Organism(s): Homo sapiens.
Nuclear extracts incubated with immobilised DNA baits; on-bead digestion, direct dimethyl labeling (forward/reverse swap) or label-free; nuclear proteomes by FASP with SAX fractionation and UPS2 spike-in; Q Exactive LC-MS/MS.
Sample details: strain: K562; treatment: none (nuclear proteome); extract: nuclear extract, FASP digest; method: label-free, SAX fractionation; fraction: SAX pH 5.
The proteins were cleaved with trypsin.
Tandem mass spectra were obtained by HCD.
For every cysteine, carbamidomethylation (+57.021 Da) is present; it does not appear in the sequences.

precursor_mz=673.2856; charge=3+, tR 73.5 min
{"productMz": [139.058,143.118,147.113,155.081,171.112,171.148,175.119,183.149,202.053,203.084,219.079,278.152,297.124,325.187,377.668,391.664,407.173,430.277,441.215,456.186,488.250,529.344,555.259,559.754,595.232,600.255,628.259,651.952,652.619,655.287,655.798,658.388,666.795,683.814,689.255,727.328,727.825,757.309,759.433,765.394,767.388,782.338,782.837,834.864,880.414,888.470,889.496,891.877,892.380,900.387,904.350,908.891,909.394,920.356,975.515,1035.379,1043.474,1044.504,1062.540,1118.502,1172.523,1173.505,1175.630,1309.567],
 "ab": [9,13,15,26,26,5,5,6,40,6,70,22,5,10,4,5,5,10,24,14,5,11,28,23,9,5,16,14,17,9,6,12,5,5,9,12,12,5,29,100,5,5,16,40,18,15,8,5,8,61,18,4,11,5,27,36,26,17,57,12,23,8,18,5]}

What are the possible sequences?
#1 AM(ox)MSQSGHEYDPINYMK	near certain, 99%

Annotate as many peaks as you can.
765.394 y6; 219.079 b2; 900.387 y15^2; 834.864 y14^2; 555.259 y4; 1043.474 y8; 155.081 b2-CH4SO; 441.215 y3; 1172.523 y9; 278.152 y2; 880.414 y7; 782.837 y13-NH3^2; 147.113 y1; 651.952 precursor-CH4SO^3; 727.825 y12^2 isotope; 727.328 y12^2; 325.187 internal PIN; 655.287 y10^2; 892.380 y15-NH3^2 isotope; 891.877 y15-NH3^2; 782.338 y13-H2O^2; 488.250 internal PINY; 683.814 y11^2

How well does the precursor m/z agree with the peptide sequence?
Calculated m/z 673.2866 implies an error of -1.5 ppm.

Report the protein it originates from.
E3 ubiquitin-protein ligase RBBP6 (RBBP6, Q7Z6E9), residues 133 to 149.

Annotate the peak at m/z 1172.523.
m/z 1172.523 = y9; the last 9 residues (EYDPINYMK), charge 1+.